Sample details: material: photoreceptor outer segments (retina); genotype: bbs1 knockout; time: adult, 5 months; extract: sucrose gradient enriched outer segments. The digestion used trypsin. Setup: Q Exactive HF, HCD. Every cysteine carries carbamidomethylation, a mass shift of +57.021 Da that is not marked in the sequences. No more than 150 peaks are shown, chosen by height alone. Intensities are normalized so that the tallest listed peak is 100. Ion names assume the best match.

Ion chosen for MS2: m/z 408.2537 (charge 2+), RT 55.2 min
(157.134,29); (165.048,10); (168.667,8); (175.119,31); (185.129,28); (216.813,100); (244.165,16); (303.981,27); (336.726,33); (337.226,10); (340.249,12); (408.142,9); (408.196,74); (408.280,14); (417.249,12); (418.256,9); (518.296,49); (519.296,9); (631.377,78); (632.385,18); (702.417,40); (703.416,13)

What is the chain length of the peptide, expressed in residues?
7 residues long.

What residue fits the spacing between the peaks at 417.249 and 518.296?
The spacing comes out at 101.047. That corresponds to threonine (T), residue mass 101.048.

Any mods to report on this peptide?
None to report.

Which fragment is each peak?
| m/z | ion |
|---|---|
| 175.119 | y1 |
| 417.249 | y3 |
| 518.296 | y4 |
| 631.377 | y5 |
| 702.417 | y6 |
| 185.129 | b2 |
| 157.134 | a2 |
| 519.296 | y4+i |
| 632.385 | y5+i |
| 703.416 | y6+i |

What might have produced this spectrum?
LALTLER
Probability correct: 99%